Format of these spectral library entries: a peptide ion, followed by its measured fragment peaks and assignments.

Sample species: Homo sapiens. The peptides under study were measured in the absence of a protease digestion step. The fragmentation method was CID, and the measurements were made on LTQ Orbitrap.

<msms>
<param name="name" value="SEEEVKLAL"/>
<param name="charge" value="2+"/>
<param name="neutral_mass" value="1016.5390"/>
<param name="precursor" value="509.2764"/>
<msms>
<pt mz="178.241" intensity="117"/>
<pt mz="182.081" intensity="392"/>
<pt mz="189.086" intensity="119" annotation="a2"/>
<pt mz="217.082" intensity="270" annotation="b2"/>
<pt mz="283.128" intensity="435"/>
<pt mz="335.088" intensity="102"/>
<pt mz="363.789" intensity="100"/>
<pt mz="381.800" intensity="103"/>
<pt mz="391.196" intensity="89"/>
<pt mz="396.085" intensity="96"/>
<pt mz="397.090" intensity="276"/>
<pt mz="418.236" intensity="160"/>
<pt mz="427.303" intensity="232"/>
<pt mz="444.318" intensity="348" annotation="y4"/>
<pt mz="453.751" intensity="119"/>
<pt mz="464.300" intensity="138"/>
<pt mz="465.047" intensity="165"/>
<pt mz="475.169" intensity="151" annotation="b4"/>
<pt mz="481.025" intensity="169"/>
<pt mz="486.702" intensity="199"/>
<pt mz="490.725" intensity="84"/>
<pt mz="491.188" intensity="111"/>
<pt mz="491.293" intensity="107"/>
<pt mz="491.346" intensity="193"/>
<pt mz="491.727" intensity="155"/>
<pt mz="492.298" intensity="434"/>
<pt mz="493.051" intensity="85"/>
<pt mz="494.739" intensity="189"/>
<pt mz="497.298" intensity="83"/>
<pt mz="499.766" intensity="338"/>
<pt mz="500.224" intensity="145"/>
<pt mz="500.270" intensity="480" annotation="precursor-H2O++"/>
<pt mz="500.563" intensity="114"/>
<pt mz="502.593" intensity="142"/>
<pt mz="502.926" intensity="104"/>
<pt mz="520.564" intensity="84"/>
<pt mz="526.747" intensity="138"/>
<pt mz="529.585" intensity="119"/>
<pt mz="534.229" intensity="179"/>
<pt mz="534.313" intensity="172"/>
<pt mz="536.407" intensity="92"/>
<pt mz="538.791" intensity="93"/>
<pt mz="539.103" intensity="89"/>
<pt mz="541.497" intensity="87"/>
<pt mz="543.389" intensity="190" annotation="y5"/>
<pt mz="545.043" intensity="88"/>
<pt mz="553.194" intensity="87"/>
<pt mz="557.053" intensity="132"/>
<pt mz="560.416" intensity="124"/>
<pt mz="561.961" intensity="119"/>
<pt mz="563.601" intensity="125"/>
<pt mz="574.236" intensity="293" annotation="b5"/>
<pt mz="611.056" intensity="83"/>
<pt mz="628.381" intensity="267"/>
<pt mz="635.352" intensity="134"/>
<pt mz="662.327" intensity="140"/>
<pt mz="672.430" intensity="226" annotation="y6"/>
<pt mz="734.420" intensity="600"/>
<pt mz="758.354" intensity="91"/>
<pt mz="801.472" intensity="696" annotation="y7"/>
<pt mz="815.417" intensity="233" annotation="b7"/>
<pt mz="835.464" intensity="999"/>
<pt mz="846.481" intensity="87"/>
<pt mz="886.451" intensity="682" annotation="b8"/>
</msms>
</msms>
Match confidence: 0.99

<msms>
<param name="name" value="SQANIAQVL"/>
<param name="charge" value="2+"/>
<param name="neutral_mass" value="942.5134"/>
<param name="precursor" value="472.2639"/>
<msms>
<pt mz="200.103" intensity="10" annotation="int(QA)"/>
<pt mz="231.170" intensity="76" annotation="y2"/>
<pt mz="299.171" intensity="23" annotation="int(ANI)"/>
<pt mz="341.218" intensity="15" annotation="y3-H2O"/>
<pt mz="342.202" intensity="10" annotation="y3-NH3"/>
<pt mz="359.229" intensity="133" annotation="y3"/>
<pt mz="398.203" intensity="10"/>
<pt mz="401.178" intensity="51" annotation="b4"/>
<pt mz="406.716" intensity="199"/>
<pt mz="408.785" intensity="10"/>
<pt mz="428.183" intensity="23"/>
<pt mz="430.266" intensity="580" annotation="y4"/>
<pt mz="444.036" intensity="20"/>
<pt mz="450.197" intensity="25"/>
<pt mz="453.787" intensity="71"/>
<pt mz="454.259" intensity="49"/>
<pt mz="454.345" intensity="10"/>
<pt mz="463.259" intensity="82" annotation="precursor-H2O++"/>
<pt mz="463.753" intensity="81" annotation="precursor-NH3++"/>
<pt mz="477.706" intensity="11"/>
<pt mz="478.423" intensity="10"/>
<pt mz="478.664" intensity="10"/>
<pt mz="478.710" intensity="13"/>
<pt mz="478.879" intensity="10"/>
<pt mz="479.947" intensity="10"/>
<pt mz="480.712" intensity="13"/>
<pt mz="480.938" intensity="15"/>
<pt mz="481.625" intensity="17"/>
<pt mz="486.559" intensity="11"/>
<pt mz="487.563" intensity="14"/>
<pt mz="489.806" intensity="999"/>
<pt mz="490.751" intensity="11"/>
<pt mz="490.915" intensity="13"/>
<pt mz="492.201" intensity="11"/>
<pt mz="493.193" intensity="11"/>
<pt mz="493.306" intensity="10"/>
<pt mz="496.250" intensity="10" annotation="b5-H2O"/>
<pt mz="497.235" intensity="56" annotation="b5-NH3"/>
<pt mz="507.820" intensity="18"/>
<pt mz="514.262" intensity="644" annotation="b5"/>
<pt mz="543.351" intensity="44" annotation="y5"/>
<pt mz="568.273" intensity="21" annotation="b6-NH3"/>
<pt mz="585.299" intensity="161" annotation="b6"/>
<pt mz="657.393" intensity="15" annotation="y6"/>
<pt mz="696.331" intensity="28" annotation="b7-NH3"/>
<pt mz="713.358" intensity="196" annotation="b7"/>
<pt mz="795.400" intensity="18" annotation="b8-NH3"/>
<pt mz="812.427" intensity="192" annotation="b8"/>
</msms>
</msms>
Match confidence: 0.99